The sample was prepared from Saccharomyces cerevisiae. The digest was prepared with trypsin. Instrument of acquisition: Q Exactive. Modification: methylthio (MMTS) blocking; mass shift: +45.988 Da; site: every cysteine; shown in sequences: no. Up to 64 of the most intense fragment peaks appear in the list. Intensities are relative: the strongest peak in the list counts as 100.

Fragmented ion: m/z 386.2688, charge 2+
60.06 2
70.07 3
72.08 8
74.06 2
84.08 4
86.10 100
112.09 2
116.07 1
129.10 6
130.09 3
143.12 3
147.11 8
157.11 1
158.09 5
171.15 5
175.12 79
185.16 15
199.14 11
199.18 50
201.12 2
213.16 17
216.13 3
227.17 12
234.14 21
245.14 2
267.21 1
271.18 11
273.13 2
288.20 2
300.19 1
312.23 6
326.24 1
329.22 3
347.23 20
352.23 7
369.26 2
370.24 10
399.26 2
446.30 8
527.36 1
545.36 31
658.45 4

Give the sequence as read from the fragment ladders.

The precursor's neutral mass is 770.523 Da, given m/z 386.2688 and charge 2+.

Beginning at water plus a proton (19.018), read the y ions from the C-terminus:
y1 147.11: +128.09 = K
y2 234.14: +87.03 = S
y3 347.23: +113.09 = L/I
y4 446.30: +99.07 = V
y5 545.36: +99.06 = V
y6 658.45: +113.09 = L/I
Whole peptide (MH+) minus the last y ion: 113.08 = L/I

b series, reading in from the N-terminus, initial value a proton (1.007):
b2 227.17: +226.16 = a gap consistent with L/I + L/I
b3 326.24: +99.07 = V

LIVVLSK, calculated mass 770.527 Da, is the peptide that was matched. Telling L from I takes more than these masses.

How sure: confident
Assigned peaks:
m/z 86.10: imm L/I
m/z 199.18: a2
m/z 545.36: y5
m/z 234.14: y2
m/z 347.23: y3
m/z 213.16: IV internal
m/z 185.16: IV-CO internal
m/z 227.17: b2
m/z 199.14: VV internal
m/z 446.30: y4
m/z 147.11: y1
m/z 72.08: imm V
m/z 129.10: y1-H2O
m/z 312.23: IVV internal
m/z 171.15: VV-CO internal
m/z 658.45: y6
m/z 84.08: imm K-NH3
m/z 216.13: y2-H2O
m/z 130.09: y1-NH3
m/z 329.22: y3-H2O
m/z 201.12: LS internal
m/z 399.26: VVLS internal
m/z 527.36: y5-H2O
m/z 326.24: b3
m/z 300.19: VLS internal